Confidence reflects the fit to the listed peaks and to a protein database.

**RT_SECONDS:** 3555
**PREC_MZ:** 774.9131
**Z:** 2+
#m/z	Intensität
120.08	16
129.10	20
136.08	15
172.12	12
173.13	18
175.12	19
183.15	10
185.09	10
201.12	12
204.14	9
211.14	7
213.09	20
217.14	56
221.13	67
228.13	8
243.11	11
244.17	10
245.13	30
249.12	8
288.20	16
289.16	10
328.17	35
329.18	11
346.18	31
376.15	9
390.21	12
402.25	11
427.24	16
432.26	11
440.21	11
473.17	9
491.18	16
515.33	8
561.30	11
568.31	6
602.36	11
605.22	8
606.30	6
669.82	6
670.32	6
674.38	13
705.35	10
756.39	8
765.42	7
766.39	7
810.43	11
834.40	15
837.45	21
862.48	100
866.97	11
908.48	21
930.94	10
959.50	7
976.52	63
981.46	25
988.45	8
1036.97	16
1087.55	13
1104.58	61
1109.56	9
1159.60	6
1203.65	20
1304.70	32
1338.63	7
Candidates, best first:
#1 MITVQNPYSLLNR [almost certain, 99%]
Mods: none
Molecular formula: C68H113N19O20S
Matched intensity: 55%
Cleavages seen: 11 of 12
Measured neutral mass: 1547.812 Da
Residues the ladder does not order: M1-I2
Ion assignments: 136.08 imm Y, 173.13 internal-TV-CO, 175.12 y1, 201.12 internal-TV, 217.14 a2, 228.13 internal-VQ, 243.11 internal-QN, 245.13 b2, 289.16 y2, 328.17 b3-H2O, 329.18 internal-TVQ, 346.18 b3, 402.25 y3, 427.24 b4-H2O, 515.33 y4, 602.36 y5, 670.32 b6-NH3, 765.42 y6, 862.48 y7, 959.50 y8-NH3, 976.52 y8, 1087.55 y9-NH3, 1104.58 y9, 1203.65 y10, 1304.70 y11
Likely interfering peptide: TFPDYNDMADNKAYLESVAR, charge 3, m/z 774.02; its peaks: 249.12 b2, 432.26 y4, 561.30 y5, 674.38 y6, 837.45 y7, 908.48 y8

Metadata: The sample material stems from Maribacter sp. MAR_2009_72. Recorded for this sample: strain: MAR_2009_72 (DSM 29384); material: cells; medium: HaHa_100V with 0.3 g/L casamino acids; treatment: galactose; dose: 2 g/L; time: harvest at OD600 0.25. Enzyme: trypsin. The fragmentation method was HCD, and the measurements were made on Q Exactive HF.